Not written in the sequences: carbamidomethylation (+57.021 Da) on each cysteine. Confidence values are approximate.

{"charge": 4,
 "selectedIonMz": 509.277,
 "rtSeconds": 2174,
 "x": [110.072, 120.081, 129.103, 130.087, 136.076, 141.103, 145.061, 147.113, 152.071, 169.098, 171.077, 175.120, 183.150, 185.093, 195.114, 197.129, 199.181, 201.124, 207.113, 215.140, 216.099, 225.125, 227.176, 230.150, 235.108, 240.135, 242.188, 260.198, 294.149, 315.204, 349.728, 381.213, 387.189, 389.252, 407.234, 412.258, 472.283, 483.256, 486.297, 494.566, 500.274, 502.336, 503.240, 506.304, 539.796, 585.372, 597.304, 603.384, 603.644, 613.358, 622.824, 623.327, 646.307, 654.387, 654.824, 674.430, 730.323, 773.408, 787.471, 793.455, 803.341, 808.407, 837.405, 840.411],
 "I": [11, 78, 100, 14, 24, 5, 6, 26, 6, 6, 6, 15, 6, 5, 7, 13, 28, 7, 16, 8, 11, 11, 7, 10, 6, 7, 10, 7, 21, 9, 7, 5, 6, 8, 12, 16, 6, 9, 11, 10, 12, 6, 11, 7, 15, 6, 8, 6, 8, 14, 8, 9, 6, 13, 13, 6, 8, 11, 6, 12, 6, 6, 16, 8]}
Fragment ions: 147.113 y1, 294.149 y2, 407.234 y3, 506.304 y4, 837.405 y7, 483.256 y8^2, 539.796 y9^2, 597.304 y10^2, 654.824 y11^2, 840.411 y14^2, 227.176 b2, 613.358 b5, 129.103 y1-H2O, 130.087 y1-NH3, 230.150 y2-CH4SO, 773.408 y7-CH4SO, 622.824 y11-CH4SO^2, 646.307 y11-NH3^2, 808.407 y14-CH4SO^2, 199.181 a2, 387.189 int. KEE, 500.274 int. IKEE, 623.327 y11-CH4SO^2 13C
Shortlist:
1. IIKEEIN[Deamidated]DIKDTDVIM[Oxidation]K: near certain, 98%
Elemental formula: C88H152N20O32S
Calculated monoisotopic mass: 2033.0602 Da
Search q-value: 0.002
Protein match: Cyclic GMP-AMP synthase (CGAS, Q8N884)
Residues: 283-299
Taxon: Homo sapiens
Residues whose order the peaks leave open: D11-D13

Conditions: Sample: Homo sapiens. Protease: trypsin. Instrument: Q Exactive; fragmentation: HCD.